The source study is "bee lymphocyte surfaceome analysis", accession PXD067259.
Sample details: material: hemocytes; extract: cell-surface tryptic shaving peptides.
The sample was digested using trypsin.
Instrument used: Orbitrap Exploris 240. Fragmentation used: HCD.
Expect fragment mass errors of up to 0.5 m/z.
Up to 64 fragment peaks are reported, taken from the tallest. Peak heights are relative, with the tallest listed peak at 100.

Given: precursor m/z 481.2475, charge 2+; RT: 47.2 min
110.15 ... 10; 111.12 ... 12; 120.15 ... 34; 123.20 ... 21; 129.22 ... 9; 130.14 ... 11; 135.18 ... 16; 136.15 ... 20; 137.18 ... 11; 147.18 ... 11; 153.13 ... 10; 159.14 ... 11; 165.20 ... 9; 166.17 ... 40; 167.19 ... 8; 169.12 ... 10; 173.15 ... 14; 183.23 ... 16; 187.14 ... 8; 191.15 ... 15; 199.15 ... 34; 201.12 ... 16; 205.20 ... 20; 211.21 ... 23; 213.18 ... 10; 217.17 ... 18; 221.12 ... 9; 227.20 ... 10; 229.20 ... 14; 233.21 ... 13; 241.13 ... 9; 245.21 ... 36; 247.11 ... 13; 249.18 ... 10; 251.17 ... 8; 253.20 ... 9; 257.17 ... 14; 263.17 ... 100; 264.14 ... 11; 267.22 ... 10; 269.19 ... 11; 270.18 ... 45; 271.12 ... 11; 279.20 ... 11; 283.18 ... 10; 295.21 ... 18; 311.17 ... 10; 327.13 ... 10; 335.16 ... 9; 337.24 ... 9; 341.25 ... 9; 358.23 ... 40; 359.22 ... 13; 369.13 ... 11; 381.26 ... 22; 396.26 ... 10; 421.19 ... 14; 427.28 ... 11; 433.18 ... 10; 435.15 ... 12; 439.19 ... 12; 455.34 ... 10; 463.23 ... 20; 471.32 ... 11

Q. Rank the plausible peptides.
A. IPFLPMPM[+15.9949]
Confidence: 90%
Other contenders: IPFLPM[+15.9949]PM 5%
Same sequence; the site is what is uncertain.

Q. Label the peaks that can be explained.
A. y_2 = 263.17, y_1 = 166.17, b_3 = 358.23, y_2-H2O = 245.21, immonium F = 120.15, b_2 = 211.21, a_2 = 183.23, b_3+i = 359.22, b_4 = 471.32